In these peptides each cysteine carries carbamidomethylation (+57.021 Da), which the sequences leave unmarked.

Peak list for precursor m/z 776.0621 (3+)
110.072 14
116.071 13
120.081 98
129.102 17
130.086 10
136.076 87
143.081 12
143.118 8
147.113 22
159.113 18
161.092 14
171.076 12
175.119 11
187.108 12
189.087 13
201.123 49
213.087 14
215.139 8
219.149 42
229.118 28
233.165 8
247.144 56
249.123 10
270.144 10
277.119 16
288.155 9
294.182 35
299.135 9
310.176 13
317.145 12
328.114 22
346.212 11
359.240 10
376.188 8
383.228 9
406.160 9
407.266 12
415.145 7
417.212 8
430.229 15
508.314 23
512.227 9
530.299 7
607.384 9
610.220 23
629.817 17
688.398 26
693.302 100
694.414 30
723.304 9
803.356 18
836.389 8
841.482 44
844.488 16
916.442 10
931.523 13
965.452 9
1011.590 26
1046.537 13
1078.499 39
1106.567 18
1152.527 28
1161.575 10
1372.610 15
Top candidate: STQLIHQDNDYGLFSVTLFK [almost certain]
Modifications: none | Chemical formula: C106H160N26O33 | Precursor error: +0.2 ppm | Intensity explained: 50% | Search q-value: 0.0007
Identified fragments: immonium F (120.081); immonium Y (136.076); internal-VT (201.123); y7 (841.482); y2 (294.182); y6 (694.414); b10 (1152.527); y9 (1011.590); y4 (508.314); y1 (147.113); internal-SV-CO (159.113); y1-H2O (129.102); b12 (1372.610); b4 (430.229); immonium H (110.072); a2 (161.092); b2 (189.087); internal-SV (187.108); y3 (407.266); b3 (317.145); b2-H2O (171.076); y1-NH3 (130.086); internal-SVT-H2O (270.144); y5 (607.384); b3-H2O (299.135); internal-SVT (288.155); internal-TL (215.139)

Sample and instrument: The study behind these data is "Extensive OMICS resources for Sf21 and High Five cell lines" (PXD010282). The study's record names Spodoptera frugiperda and Trichoplusia ni. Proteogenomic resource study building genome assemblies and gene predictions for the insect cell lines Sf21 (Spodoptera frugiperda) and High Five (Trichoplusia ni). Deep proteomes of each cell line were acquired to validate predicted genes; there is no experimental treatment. Sample conditions: strain: Sf21; material: cells; extract: tryptic peptides, high pH reversed-phase prefractionated; method: MaxQuant Andromeda peak list, HCD FTMS. Peptides were generated by digestion with trypsin. Fragment m/z values are singly charged equivalents where a charge could be assigned, and as recorded otherwise.